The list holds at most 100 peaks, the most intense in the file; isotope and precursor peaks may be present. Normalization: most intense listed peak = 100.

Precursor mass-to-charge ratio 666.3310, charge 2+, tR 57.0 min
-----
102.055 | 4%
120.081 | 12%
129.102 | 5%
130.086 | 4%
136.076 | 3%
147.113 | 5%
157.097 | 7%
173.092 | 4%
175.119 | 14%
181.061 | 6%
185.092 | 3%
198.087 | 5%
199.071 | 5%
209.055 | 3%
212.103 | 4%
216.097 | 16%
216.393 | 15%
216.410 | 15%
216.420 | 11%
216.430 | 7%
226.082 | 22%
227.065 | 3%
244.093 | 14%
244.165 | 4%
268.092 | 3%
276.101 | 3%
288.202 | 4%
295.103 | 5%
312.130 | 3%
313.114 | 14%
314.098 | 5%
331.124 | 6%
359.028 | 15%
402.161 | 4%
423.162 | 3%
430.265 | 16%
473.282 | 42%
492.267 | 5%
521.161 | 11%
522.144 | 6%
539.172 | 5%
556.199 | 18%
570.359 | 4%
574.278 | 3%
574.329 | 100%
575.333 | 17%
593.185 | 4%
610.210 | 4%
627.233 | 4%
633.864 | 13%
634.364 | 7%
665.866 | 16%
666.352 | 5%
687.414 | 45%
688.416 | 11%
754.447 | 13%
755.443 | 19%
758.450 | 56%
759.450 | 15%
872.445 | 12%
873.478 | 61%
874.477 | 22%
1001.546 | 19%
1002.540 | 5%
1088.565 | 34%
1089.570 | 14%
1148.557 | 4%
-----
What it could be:
#1 ENSQDAITGQLR, 0.99
Mods: none
Monoisotopic mass: 1330.6477 Da
Mass error: -0.2 ppm
Share of listed intensity explained: 66%
Backbone bonds with an ion: 9 of 11
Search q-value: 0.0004
Peak assignments: 102.055 a1, 175.119 y1, 216.097 a2, 226.082 b2-18, 227.065 b2-17, 244.093 b2, 288.202 y2, 313.114 b3-18, 314.098 b3-17, 331.124 b3, 402.161 int(SQDA), 473.282 y4, 492.267 y9-18(2+), 556.199 b5-18, 574.329 y5, 575.333 y5 isotope, 627.233 b6-18, 687.414 y6, 688.416 y6 isotope, 758.450 y7, 759.450 y7 isotope, 873.478 y8, 874.477 y8 isotope, 1001.546 y9, 1088.565 y10, 1089.570 y10 isotope

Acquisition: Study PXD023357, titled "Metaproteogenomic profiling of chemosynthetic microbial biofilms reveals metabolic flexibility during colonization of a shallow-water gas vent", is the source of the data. Sample details: organism: microbial mat metagenome (Epsilon- and Gammaproteobacteria); material: filamentous microbial biofilm; setting: shallow-water marine gas vent, about 3 m depth; extract: total protein, Laemmli buffer and urea, in-gel trypsin digest; method: label-free nanoLC-MS/MS, C18, Q Exactive HF, data-dependent acquisition. The digest was prepared with trypsin.